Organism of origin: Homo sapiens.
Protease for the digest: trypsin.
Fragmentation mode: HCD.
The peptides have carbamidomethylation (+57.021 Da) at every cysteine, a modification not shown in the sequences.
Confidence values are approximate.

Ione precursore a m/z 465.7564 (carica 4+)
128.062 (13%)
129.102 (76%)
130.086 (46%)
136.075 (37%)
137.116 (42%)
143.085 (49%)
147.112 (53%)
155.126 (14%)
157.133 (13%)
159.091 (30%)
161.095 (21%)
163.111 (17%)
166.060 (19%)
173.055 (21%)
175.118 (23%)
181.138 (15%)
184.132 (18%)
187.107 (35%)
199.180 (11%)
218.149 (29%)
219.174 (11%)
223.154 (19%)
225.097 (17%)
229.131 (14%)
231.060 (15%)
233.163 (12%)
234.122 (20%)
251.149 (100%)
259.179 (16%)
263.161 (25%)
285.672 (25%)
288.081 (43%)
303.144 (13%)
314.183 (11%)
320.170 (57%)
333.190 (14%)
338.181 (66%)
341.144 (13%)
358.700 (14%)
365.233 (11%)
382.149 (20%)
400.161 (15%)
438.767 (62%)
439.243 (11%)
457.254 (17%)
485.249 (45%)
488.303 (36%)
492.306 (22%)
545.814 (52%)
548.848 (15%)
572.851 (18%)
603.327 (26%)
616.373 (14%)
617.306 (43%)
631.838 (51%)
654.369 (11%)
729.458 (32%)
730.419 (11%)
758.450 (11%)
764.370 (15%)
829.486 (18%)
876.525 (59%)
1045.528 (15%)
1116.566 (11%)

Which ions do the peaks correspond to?
147.112 is y(1) +K | 218.149 is y(2) +A | 616.373 is y(5) +REL | 729.458 is y(6) +L | 365.233 is y(6)^2 | 876.525 is y(7) +F | 438.767 is y(7)^2 | 488.303 is y(8)^2 +V | 545.814 is y(9)^2 +D | 603.327 is y(10)^2 +D | 631.838 is y(11)^2 +G | 251.149 is b(2) +LH | 338.181 is b(3) +S | 485.249 is b(4) +F | 129.102 is y(1)-H2O | 130.086 is y(1)-NH3 | 320.170 is b(3)-H2O | 234.122 is b(4)-H2O^2 | 223.154 is a(2) | 457.254 is a(4) | 173.055 is internal GD | 225.097 is internal HS | 231.060 is internal DD | 288.081 is internal GDD

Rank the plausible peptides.
LHSFLGDDVFLRELAK
Certainty: 0.99